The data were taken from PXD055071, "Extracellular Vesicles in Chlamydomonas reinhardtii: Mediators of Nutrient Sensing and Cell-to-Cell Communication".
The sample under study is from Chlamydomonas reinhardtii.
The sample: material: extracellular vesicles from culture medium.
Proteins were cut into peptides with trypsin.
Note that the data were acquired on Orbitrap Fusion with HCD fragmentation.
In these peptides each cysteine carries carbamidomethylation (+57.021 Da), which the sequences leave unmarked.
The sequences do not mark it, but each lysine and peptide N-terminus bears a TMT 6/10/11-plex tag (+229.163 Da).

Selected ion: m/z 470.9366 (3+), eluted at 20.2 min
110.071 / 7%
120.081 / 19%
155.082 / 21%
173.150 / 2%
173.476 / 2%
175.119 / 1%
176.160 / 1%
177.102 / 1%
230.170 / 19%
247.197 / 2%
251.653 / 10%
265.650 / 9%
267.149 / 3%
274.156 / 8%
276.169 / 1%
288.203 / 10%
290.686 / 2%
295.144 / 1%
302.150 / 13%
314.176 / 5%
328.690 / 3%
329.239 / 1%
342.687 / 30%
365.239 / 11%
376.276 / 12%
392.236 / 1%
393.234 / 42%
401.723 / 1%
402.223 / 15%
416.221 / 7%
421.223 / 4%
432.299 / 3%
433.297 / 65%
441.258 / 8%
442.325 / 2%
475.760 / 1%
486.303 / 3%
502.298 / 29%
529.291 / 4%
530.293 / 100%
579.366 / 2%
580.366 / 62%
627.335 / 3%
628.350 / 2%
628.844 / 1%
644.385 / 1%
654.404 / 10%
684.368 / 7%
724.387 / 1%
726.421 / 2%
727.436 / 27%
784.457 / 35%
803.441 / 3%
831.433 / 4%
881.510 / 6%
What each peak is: {"110.071": "H immonium", "120.081": "F immonium", "155.082": "internal-PG", "230.170": "intact tag", "265.650": "b2(2+)", "267.149": "internal-FF-CO", "290.686": "y3(2+)", "295.144": "internal-FF", "302.150": "internal-PGF", "314.176": "b3(2+)", "342.687": "b4(2+)", "365.239": "a1", "376.276": "y1", "393.234": "b1", "416.221": "b5(2+)", "433.297": "y2", "441.258": "y6(2+)", "502.298": "a2", "530.293": "b2", "580.366": "y3", "684.368": "b4", "727.436": "y4", "784.457": "y5", "803.441": "a5", "831.433": "b5", "881.510": "y6"}
Proposed peptides:
1. YHPGFFGK [99%]
PTMs: only the fixed ones; Monoisotopic mass: 1409.7862 Da; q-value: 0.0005; Species: Chlamydomonas reinhardtii; Measured neutral mass: 1409.788 Da; Residues the ladder does not order: none